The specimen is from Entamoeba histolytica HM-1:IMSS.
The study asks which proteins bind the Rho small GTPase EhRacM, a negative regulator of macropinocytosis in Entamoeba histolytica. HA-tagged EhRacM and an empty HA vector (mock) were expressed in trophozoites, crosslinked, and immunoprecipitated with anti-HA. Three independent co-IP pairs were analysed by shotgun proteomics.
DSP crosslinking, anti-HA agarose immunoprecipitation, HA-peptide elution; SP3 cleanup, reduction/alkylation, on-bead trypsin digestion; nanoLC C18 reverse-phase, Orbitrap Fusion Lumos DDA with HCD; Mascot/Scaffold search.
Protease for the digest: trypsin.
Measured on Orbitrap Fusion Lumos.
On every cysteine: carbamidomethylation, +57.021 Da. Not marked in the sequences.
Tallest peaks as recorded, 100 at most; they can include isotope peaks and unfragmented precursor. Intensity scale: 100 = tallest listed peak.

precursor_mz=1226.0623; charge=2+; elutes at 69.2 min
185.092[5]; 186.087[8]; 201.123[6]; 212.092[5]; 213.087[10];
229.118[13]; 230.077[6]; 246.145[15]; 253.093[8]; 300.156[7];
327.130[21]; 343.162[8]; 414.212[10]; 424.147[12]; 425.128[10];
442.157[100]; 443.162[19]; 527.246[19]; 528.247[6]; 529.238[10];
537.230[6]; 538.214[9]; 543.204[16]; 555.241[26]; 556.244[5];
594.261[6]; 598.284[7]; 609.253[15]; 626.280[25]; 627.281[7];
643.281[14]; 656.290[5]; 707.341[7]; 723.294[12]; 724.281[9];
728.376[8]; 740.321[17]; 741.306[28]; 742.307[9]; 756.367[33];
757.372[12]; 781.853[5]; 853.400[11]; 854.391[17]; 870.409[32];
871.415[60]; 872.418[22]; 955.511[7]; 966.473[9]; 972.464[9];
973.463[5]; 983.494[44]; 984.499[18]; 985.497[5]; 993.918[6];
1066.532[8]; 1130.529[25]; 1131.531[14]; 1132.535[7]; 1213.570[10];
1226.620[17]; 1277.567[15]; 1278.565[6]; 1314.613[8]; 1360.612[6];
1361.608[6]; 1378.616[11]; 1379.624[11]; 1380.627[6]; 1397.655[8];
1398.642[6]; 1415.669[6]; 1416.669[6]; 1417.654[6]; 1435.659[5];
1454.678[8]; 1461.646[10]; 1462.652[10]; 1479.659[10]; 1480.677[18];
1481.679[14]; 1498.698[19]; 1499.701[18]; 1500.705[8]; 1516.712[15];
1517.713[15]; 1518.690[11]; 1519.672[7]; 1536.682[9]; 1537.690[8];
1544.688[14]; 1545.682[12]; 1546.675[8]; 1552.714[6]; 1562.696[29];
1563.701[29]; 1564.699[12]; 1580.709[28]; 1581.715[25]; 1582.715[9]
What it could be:
  YLHDNLNLM[+15.9949]M[+15.9949]TTTPDNDLANL: very high
Modifications: oxidation on M9 and oxidation on M10
Elemental formula: C103H163N27O38S2
Theoretical neutral mass: 2450.1094 Da
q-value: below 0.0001
Taxon: Entamoeba histolytica
Measured neutral mass: 2450.110 Da
Marked peaks:
int PDND	442.157
y8	871.415
b8	983.494
b6	756.367
b7	870.409
b13-H2O	1562.696
b13-H2O isotope	1563.701
b13	1580.709
int PDNDL	555.241
b9	1130.529
b13 isotope	1581.715
int PDNDLA	626.280
y8 isotope	872.418
int PDN	327.130
int PDND isotope	443.162
b8 isotope	984.499
y8-NH3	854.391
b13-CH4SO	1516.712
y14-CH4SO	1517.713
y2	246.145
b10	1277.567
b9 isotope	1131.531
b5	643.281
y2-NH3	229.118
b6 isotope	757.372
b13-H2O 2nd isotope	1564.699
b11	1378.616
b11 isotope	1379.624
b12	1479.659
int PD	213.087
b12-H2O isotope	1462.652
b12-H2O	1461.646
b3	414.212
b4	529.238
b10-CH4SO	1213.570
b8-NH3	966.473
b13 2nd isotope	1582.715
y9	972.464
b9-CH4SO	1066.532
b11-CH4SO	1314.613
int HD	253.093
int AN	186.087
a6	728.376
int DNL	343.162
int PDNDLA isotope	627.281
y3-NH3	300.156
b9 2nd isotope	1132.535
int DN	230.077
b10 isotope	1278.565
b12-CH4SO isotope	1416.669
b11 2nd isotope	1380.627
b11-H2O isotope	1361.608
b11-H2O	1360.612
b12-CH4SO	1415.669
a13	1552.714
int PDNDL isotope	556.244
b8 2nd isotope	985.497
b13-H2O 2+	781.853
int PD-CO	185.092
y9 isotope	973.463